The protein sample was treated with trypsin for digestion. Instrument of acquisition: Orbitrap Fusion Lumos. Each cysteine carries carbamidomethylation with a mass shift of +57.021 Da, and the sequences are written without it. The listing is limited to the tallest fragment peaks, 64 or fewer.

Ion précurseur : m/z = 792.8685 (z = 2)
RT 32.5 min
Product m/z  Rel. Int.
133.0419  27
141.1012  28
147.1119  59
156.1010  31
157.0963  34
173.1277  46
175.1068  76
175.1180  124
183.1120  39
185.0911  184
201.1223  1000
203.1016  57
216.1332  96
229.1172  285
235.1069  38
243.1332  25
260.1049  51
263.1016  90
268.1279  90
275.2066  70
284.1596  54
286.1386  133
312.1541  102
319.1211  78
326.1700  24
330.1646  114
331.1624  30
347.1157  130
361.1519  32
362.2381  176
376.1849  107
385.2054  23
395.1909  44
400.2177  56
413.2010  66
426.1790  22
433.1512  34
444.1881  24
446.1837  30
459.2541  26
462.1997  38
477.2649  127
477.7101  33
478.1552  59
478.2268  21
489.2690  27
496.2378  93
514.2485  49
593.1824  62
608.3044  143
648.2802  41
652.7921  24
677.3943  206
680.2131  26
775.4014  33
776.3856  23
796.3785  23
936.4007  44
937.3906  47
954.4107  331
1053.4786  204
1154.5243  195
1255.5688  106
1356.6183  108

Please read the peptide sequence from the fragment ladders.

Charge 2+ and m/z 792.8685 put the neutral mass of the precursor at 1583.722 Da.

y series (read from the C-terminus; start 19.018, water plus a proton):
y1 147.1119: +128.0941 = K
y2 275.2066: +128.0947 = K
y3 362.2381: +87.0315 = S
y4 477.2649: +115.0268 = D
y5 608.3044: +131.0395 = M
y7 954.4107: +346.1063 = a gap (could be C(+57.02) + W, in either order)
y8 1053.4786: +99.0679 = V
y9 1154.5243: +101.0457 = T
y10 1255.5688: +101.0445 = T
y11 1356.6183: +101.0495 = T
From the last y ion to the whole peptide (MH+): 228.11 = a gap (could be D + L/I, or E + V, or M + P, in either order)

b series, reading in from the N-terminus, initial value a proton (1.007):
b2 229.1172: +228.1099 = a gap (could be D + L/I, or E + V, or M + P, in either order)
b3 330.1646: +101.0474 = T

That gives <228.1099>TTTV<346.1063>MDSKK; these steps do not settle the rest.

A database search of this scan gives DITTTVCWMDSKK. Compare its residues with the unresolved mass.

DI weighs 228.111, for the gap of 228.1099.
C[Carbamidomethyl]W weighs 346.110, for the gap of 346.1063.
The whole peptide comes to 1583.732 Da, against 1583.722 measured.

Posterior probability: 0.99
Explained peaks: 133.0419 -> immonium C(cam); 147.1119 -> y1; 175.1068 -> internal-TT-CO; 185.0911 -> internal-TT-H2O; 201.1223 -> a2; 203.1016 -> internal-TT; 216.1332 -> internal-SK; 229.1172 -> b2; 260.1049 -> internal-VC; 275.2066 -> y2; 312.1541 -> b3-H2O; 319.1211 -> internal-CW-CO; 330.1646 -> b3; 331.1624 -> internal-DSK; 347.1157 -> internal-CW; 361.1519 -> internal-TVC; 362.2381 -> y3; 413.2010 -> b4-H2O; 433.1512 -> internal-WMD; 446.1837 -> internal-VCW; 459.2541 -> y4-H2O; 462.1997 -> internal-TTVC; 477.2649 -> y4; 477.7101 -> y7++; 478.1552 -> internal-CWM; 514.2485 -> b5-H2O; 593.1824 -> internal-CWMD; 608.3044 -> y5; 936.4007 -> y7-H2O; 937.3906 -> y7-NH3; 954.4107 -> y7; 1053.4786 -> y8; 1154.5243 -> y9; 1255.5688 -> y10; 1356.6183 -> y11